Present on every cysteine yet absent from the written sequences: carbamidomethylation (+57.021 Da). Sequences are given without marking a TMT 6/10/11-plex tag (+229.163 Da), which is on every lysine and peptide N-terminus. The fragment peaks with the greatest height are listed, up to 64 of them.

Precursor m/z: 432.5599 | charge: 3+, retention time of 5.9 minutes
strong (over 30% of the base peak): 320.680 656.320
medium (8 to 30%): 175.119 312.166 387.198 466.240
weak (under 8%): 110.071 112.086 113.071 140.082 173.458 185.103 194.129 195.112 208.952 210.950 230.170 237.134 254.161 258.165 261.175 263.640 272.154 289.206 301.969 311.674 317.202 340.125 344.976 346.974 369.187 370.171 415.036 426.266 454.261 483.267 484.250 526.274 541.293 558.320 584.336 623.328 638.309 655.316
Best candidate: SHSDPRPDR, probability 99%
Modified residues: only the fixed ones
Formula: C50[13C]4H87N18[15N]O18
Error: -0.2 ppm
Backbone bonds with an ion: 7 of 8
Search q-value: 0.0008
Protein match: Golgi-associated RAB2 interactor protein 5B (GARIN5B, Q8N5Q1)
Location: 254-262
Species: Homo sapiens
Measured neutral mass: 1294.658 Da
Marked peaks:
- y_5++, 320.680
- b_4, 656.320
- y_3, 387.198
- y_1, 175.119
- internal DPRP, 466.240
- y_5-NH3++, 312.166
- internal PR, 254.161
- intact tag, 230.170
- b_1, 317.202
- b_2, 454.261
- b_4-H2O, 638.309
- b_3, 541.293
- y_4++, 272.154
- a_2, 426.266
- y_3-NH3, 370.171
- y_5-H2O++, 311.674
- immonium R-NH3, 112.086
- a_1, 289.206
- internal HSD, 340.125
- y_4-NH3, 526.274
- y_4-NH3++, 263.640
- y_5-NH3, 623.328
- y_3-H2O, 369.187
- immonium H, 110.071

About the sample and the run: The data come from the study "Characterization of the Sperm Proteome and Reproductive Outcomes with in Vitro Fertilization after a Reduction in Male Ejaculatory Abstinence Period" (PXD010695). The sample derives from Homo sapiens. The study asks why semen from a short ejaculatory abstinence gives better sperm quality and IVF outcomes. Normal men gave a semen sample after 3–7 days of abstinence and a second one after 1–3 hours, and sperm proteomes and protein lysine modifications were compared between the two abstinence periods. Recorded for this sample: material: sperm from semen; clinical group: normal. enzyme=trypsin. The mass spectrometer used was Orbitrap Fusion, with HCD as the fragmentation method.